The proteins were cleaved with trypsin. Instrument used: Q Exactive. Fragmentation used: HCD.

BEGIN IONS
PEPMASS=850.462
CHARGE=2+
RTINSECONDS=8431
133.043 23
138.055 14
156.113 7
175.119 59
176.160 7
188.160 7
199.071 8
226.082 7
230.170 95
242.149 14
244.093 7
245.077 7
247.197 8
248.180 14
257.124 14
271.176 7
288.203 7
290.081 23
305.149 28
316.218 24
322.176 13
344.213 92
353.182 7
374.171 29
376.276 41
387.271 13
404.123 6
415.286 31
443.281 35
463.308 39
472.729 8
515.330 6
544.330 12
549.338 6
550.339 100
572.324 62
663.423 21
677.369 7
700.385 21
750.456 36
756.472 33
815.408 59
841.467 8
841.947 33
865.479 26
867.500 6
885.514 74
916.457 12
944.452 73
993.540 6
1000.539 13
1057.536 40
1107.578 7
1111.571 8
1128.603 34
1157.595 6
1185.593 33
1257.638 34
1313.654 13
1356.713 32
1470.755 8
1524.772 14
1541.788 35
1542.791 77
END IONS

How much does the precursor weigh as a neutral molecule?
The calculation (m/z − 1.00728) × 2 returns 1698.909 Da.

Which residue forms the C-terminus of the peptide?
R (arginine).

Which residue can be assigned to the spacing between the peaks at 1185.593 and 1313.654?
The difference is 128.061, which corresponds to glutamine (Q), residue mass 128.059.

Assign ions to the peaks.
175.12 = y1, 230.17 = whole tag, 242.15 = internal LQ, 244.09 = internal QD, 245.08 = internal DE, 257.12 = internal QQ, 271.18 = y2-NH3, 288.20 = y2, 316.22 = a1, 344.21 = b1, 387.27 = y3, 415.29 = a2, 443.28 = b2, 515.33 = y4, 544.33 = a3, 572.32 = b3, 700.39 = b4, 756.47 = y6, 815.41 = b5, 841.95 = p-NH3^2, 867.50 = y7-H2O, 885.51 = y7, 916.46 = a6, 944.45 = b6, 1000.54 = y8, 1057.54 = b7, 1111.57 = y9-NH3, 1128.60 = y9, 1157.60 = a8, 1185.59 = b8, 1257.64 = y10, 1313.65 = b9, 1356.71 = y11

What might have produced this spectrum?
[TMT6plex]-NVEQDELQQVIR - 99%